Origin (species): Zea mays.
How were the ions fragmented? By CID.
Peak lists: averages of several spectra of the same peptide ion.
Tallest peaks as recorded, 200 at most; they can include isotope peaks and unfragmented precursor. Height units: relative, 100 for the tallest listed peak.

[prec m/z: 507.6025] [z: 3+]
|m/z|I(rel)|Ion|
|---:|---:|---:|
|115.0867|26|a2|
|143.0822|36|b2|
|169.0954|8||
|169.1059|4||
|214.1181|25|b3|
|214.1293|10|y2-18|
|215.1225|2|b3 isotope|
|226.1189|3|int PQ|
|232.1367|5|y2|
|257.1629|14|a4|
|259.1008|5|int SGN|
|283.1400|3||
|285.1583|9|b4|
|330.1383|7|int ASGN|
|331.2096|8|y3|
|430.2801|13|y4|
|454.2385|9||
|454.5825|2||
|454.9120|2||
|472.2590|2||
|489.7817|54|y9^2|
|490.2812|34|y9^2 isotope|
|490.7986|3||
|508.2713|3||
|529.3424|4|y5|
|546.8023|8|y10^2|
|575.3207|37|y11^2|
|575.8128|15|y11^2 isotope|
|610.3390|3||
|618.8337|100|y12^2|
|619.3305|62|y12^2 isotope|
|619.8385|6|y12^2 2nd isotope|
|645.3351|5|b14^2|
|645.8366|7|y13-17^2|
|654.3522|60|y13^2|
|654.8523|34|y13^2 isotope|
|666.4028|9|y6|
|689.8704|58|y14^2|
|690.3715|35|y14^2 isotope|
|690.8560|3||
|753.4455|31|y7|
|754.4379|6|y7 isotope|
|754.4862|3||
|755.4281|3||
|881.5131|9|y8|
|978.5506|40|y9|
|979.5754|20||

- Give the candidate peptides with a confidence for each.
  AAAASGNPQSHVVVGR
Conf.: 99%

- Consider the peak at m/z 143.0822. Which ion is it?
  m/z 143.0822 is b2: the first 2 residues (AA), charge 1+.

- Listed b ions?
  b2, b3, b4 and b14.

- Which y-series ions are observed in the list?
  y2, y3, y4, y5, y6, y7, y8, y9, y10, y11, y12, y13 and y14.

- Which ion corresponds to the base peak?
  The peak at m/z 618.8337 belongs to y12^2, i.e. the last 12 residues (SGNPQSHVVVGR), charge 2+.